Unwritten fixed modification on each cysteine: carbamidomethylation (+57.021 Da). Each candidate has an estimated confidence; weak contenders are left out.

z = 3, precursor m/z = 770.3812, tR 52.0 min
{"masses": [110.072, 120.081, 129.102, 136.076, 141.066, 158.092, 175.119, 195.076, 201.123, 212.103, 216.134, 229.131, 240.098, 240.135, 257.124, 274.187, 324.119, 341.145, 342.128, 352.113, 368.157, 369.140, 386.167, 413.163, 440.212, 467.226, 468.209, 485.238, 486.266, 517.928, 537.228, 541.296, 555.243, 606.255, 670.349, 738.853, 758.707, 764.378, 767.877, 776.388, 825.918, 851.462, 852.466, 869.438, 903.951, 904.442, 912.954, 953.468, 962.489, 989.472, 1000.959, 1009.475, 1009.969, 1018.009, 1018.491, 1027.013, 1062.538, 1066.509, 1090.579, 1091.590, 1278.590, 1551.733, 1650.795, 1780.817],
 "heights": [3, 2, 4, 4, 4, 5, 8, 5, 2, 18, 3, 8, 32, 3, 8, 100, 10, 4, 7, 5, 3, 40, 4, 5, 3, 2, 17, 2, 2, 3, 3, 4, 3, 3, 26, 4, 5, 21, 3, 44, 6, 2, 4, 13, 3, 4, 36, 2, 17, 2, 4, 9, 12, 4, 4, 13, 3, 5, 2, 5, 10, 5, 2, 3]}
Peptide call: not identified
Neutral mass: 2308.122 Da

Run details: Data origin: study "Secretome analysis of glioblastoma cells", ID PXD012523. This sample is of Homo sapiens origin. The peptides come from proteins digested with trypsin. Tandem mass spectra were obtained on Q Exactive by means of HCD fragmentation.